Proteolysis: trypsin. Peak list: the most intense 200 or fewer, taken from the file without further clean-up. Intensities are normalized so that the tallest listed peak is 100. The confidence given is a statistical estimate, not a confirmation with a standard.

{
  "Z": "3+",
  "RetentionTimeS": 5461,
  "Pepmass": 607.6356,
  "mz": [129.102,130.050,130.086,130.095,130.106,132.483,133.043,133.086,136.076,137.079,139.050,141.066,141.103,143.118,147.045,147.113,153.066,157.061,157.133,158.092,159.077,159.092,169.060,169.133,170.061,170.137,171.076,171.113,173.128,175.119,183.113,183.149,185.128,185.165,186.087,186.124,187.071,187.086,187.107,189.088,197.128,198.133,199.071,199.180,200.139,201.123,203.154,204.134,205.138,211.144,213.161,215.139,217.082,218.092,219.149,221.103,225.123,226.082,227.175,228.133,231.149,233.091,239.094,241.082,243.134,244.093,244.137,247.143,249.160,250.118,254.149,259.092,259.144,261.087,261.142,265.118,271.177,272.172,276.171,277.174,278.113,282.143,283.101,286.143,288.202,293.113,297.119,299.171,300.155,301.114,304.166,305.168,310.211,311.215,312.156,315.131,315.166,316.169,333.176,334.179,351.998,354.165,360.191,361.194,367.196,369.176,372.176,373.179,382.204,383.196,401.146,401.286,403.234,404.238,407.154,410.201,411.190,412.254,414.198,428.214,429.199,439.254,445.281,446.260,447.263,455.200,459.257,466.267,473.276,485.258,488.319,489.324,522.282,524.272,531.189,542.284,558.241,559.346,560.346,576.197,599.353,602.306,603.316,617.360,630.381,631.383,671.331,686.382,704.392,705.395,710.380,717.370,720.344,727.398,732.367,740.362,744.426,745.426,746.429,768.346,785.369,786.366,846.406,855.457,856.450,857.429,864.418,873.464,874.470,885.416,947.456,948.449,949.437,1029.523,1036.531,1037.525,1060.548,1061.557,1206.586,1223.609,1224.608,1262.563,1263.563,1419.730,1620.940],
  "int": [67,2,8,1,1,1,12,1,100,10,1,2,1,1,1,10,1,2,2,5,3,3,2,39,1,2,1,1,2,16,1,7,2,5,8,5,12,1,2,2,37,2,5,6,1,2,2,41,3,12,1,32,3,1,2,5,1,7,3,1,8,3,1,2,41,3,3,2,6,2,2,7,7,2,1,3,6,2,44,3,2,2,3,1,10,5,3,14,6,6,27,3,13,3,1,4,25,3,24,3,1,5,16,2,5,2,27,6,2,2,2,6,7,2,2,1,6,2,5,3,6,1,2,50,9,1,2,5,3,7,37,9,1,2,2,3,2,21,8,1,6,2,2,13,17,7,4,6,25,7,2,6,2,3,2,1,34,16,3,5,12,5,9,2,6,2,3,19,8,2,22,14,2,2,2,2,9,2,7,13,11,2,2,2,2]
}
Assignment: IEELGENYENAIIEGK, 0.99
Modified residues: none
Molecular formula: C79H125N19O30
Calculated mass: 1819.8840 Da
Mass error: +0.5 ppm
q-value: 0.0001
Source protein: Small ribosomal subunit protein bS1 (rpsA, P56008)
Species: Helicobacter pylori
Residues the ladder does not order: I1-E2
Peak assignments: 129.102 y_1-18, 130.086 y_1-17, 136.076 Y immonium, 137.079 Y immonium isotope, 143.118 internal LG-28, 147.113 y_1, 157.133 internal AI-28, 158.092 internal NA-28, 159.077 internal GE-28, 169.060 internal GE-18, 171.113 internal LG, 185.128 internal AI, 186.087 internal NA, 186.124 y_2-18, 187.071 internal GE, 187.107 y_2-17, 199.180 internal II-28, 204.134 y_2, 205.138 y_2 isotope, 215.139 a_2, 225.123 b_2-18, 226.082 internal EN-18, 227.175 internal II, 241.082 internal EE-18, 243.134 b_2, 244.093 internal EN, 244.137 b_2 isotope, 250.118 internal NY-28, 259.092 internal EE, 265.118 internal YE-28, 278.113 internal NY, 282.143 internal ELG-18, 283.101 internal GEN-18, 293.113 internal YE, 297.119 internal ENA-18, 299.171 internal NAI, 300.155 internal ELG, 301.114 internal GEN, 315.131 internal ENA, 315.166 y_3-18, 316.169 y_3-18 isotope, 333.176 y_3, 334.179 y_3 isotope, 354.165 b_3-18, 372.176 b_3, 373.179 b_3 isotope, 407.154 internal ENY, 412.254 internal NAII, 414.198 internal LGEN, 428.214 internal ENAI, 429.199 internal EELG, 446.260 y_4, 447.263 y_4 isotope, 485.258 b_4, 524.272 b_5-18, 542.284 b_5, 559.346 y_5, 560.346 y_5 isotope, 630.381 y_6, 631.383 y_6 isotope, 671.331 b_6, 727.398 y_7-17, 744.426 y_7, 745.426 y_7 isotope, 746.429 y_7 2nd isotope, 768.346 b_7-17, 785.369 b_7, 786.366 b_7 isotope, 855.457 y_8-18, 856.450 y_8-17, 873.464 y_8, 874.470 y_8 isotope, 1036.531 y_9, 1262.563 b_11, 1263.563 b_11 isotope